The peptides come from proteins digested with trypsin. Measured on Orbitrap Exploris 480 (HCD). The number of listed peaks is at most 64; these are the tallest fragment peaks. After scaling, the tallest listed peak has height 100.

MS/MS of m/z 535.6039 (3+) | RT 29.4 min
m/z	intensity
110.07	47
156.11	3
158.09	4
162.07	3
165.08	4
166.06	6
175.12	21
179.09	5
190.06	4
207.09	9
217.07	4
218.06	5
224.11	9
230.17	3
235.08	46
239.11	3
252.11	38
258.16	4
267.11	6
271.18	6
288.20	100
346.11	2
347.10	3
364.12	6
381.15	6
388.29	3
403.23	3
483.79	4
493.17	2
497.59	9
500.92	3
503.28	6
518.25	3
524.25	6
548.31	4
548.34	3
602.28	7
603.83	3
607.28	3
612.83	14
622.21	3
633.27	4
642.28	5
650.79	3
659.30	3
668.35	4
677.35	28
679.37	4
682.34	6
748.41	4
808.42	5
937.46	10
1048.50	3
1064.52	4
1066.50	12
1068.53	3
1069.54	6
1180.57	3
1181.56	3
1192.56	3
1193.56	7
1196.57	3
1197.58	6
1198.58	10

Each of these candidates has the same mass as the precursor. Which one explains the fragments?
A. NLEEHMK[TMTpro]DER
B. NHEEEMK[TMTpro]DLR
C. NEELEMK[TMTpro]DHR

NHEEEMK[TMTpro]DLR, option B.

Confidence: almost certain
Peak labels: 288.20 (y2), 110.07 (immonium H), 235.08 (b2-NH3), 252.11 (b2), 677.35 (y8²⁺), 175.12 (y1), 612.83 (y7²⁺), 224.11 (a2), 497.59 (y9³⁺), 364.12 (b3-NH3), 381.15 (b3), 267.11 (HE internal), 271.18 (y2-NH3), 808.42 (EMK[TMTpro]D internal), 679.37 (MK[TMTpro]D internal), 158.09 (y1-NH3), 548.31 (y6²⁺), 668.35 (y8-H2O²⁺), 483.79 (y5²⁺), 650.79 (b8-NH3²⁺), 239.11 (HE-CO internal), 603.83 (y7-H2O²⁺), 622.21 (b5-NH3), 403.23 (y3), 659.30 (b8²⁺), 493.17 (b4-NH3)